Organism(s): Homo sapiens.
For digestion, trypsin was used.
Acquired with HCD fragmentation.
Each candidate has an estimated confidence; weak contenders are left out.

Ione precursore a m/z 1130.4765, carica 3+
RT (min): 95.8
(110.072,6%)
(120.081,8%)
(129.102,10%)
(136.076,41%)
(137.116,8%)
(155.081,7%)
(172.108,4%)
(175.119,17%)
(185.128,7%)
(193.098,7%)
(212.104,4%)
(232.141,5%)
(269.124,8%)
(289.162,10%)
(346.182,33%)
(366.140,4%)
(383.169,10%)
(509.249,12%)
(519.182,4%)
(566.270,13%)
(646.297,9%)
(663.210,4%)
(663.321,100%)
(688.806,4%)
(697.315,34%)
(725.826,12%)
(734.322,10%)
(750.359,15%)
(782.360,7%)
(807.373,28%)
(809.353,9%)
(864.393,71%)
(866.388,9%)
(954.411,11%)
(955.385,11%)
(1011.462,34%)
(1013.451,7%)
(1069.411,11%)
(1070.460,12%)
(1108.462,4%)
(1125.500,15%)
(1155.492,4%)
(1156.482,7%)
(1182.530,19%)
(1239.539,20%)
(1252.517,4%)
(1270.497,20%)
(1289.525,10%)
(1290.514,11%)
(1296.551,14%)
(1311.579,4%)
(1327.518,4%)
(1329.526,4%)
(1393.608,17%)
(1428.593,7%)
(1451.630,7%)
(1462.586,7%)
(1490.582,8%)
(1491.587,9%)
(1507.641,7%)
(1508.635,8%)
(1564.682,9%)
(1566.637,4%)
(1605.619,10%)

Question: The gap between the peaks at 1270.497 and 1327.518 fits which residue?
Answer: Subtraction gives 57.021, which matches the residue mass of glycine (G) (57.021).

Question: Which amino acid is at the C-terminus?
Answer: Residue: arginine (R).

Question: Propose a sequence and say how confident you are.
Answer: GGSDGYGSGRGFGDGYN[Deamidated]GYGGGPGGGNFGGSPGYGGGR - 0.99

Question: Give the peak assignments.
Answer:
m/z 120.081: imm. F
m/z 136.076: imm. Y
m/z 155.081: int(GP)
m/z 175.119: y1
m/z 212.104: int(GGP)
m/z 232.141: y2
m/z 269.124: int(GGGP)
m/z 289.162: y3
m/z 346.182: y4
m/z 383.169: int(PGGGN)
m/z 509.249: y5
m/z 519.182: b6-H2O
m/z 566.270: y6
m/z 646.297: y7-NH3
m/z 663.321: y7
m/z 688.806: y16-NH3++
m/z 697.315: y16++
m/z 725.826: y17++
m/z 750.359: y8
m/z 807.373: y9
m/z 864.393: y10
m/z 1011.462: y11
m/z 1108.462: y12-NH3
m/z 1125.500: y12
m/z 1155.492: b13
m/z 1182.530: y13
m/z 1239.539: y14
m/z 1252.517: b14-H2O
m/z 1270.497: b14
m/z 1296.551: y15
m/z 1327.518: b15
m/z 1393.608: y16
m/z 1462.586: a16
m/z 1490.582: b16
m/z 1491.587: b16 13C
m/z 1507.641: y18
m/z 1508.635: y33++
m/z 1564.682: y19
m/z 1605.619: b17

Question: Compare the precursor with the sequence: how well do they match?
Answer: Compared with the calculated m/z (1130.4670), the error amounts to +8.4 ppm.

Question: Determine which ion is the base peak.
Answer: The m/z 663.321 peak is y7, meaning the last 7 residues (PGYGGGR), charge 1+.